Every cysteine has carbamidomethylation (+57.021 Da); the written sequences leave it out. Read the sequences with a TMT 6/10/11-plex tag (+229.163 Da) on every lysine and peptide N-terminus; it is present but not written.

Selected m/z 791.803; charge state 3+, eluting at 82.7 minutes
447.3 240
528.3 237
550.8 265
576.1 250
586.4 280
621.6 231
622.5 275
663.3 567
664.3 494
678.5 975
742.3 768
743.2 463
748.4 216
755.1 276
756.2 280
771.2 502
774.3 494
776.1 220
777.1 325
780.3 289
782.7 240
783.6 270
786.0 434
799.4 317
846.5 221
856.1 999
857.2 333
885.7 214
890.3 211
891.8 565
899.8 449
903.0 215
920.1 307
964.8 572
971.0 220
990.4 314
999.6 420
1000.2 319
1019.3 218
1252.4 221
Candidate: KAEALEAAIQNLSEAK, probability 99%
Modifications: only the fixed ones
Molecular formula: C96[13C]12H184N23[15N]3O32
Theoretical neutral mass: 2372.3884 Da
Matched intensity: 40%
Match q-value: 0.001
Residues the ladder does not order: K1-E6, A8-I9
Fragment matches:
447.3 y2
550.8 b6++
586.4 b7++
663.3 y4
678.5 b9++
742.3 b10++
786.0 precursor-H2O+++
799.4 b11++
856.1 b12++
890.3 y6
899.8 b13++
999.6 b15++

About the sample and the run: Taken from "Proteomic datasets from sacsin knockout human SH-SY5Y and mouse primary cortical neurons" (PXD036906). Species of origin: Mus musculus. Digestion of the proteins employed trypsin. Acquired with CID fragmentation. Low-resolution MS/MS; allow 0.5 m/z on fragment masses.